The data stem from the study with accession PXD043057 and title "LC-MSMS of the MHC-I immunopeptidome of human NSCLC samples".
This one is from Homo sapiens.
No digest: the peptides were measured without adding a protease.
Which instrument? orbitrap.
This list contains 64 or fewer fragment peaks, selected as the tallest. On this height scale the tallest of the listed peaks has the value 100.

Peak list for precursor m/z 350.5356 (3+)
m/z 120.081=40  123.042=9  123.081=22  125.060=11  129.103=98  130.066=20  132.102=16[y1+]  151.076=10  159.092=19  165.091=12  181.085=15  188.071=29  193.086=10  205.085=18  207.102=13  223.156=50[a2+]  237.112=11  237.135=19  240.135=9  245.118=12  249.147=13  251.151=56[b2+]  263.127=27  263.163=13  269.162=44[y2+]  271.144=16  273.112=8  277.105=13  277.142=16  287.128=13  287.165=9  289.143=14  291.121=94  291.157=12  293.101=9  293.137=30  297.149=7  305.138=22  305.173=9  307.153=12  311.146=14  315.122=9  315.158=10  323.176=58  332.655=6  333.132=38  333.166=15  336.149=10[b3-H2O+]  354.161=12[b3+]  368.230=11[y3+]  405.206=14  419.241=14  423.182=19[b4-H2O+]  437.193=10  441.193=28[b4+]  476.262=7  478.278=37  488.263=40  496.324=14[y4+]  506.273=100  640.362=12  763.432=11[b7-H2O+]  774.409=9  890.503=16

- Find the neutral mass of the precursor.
  1048.585 Da, the result of (m/z minus 1.00728) times 3.

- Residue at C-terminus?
  Leucine or isoleucine (L/I).

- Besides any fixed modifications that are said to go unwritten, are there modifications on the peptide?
  No modification to report.

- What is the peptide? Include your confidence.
  - HLCSLKVHL [99%]

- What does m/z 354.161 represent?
  The ion b3+ gives the peak at m/z 354.161; it corresponds to the first 3 residues (HLC), charge 1+.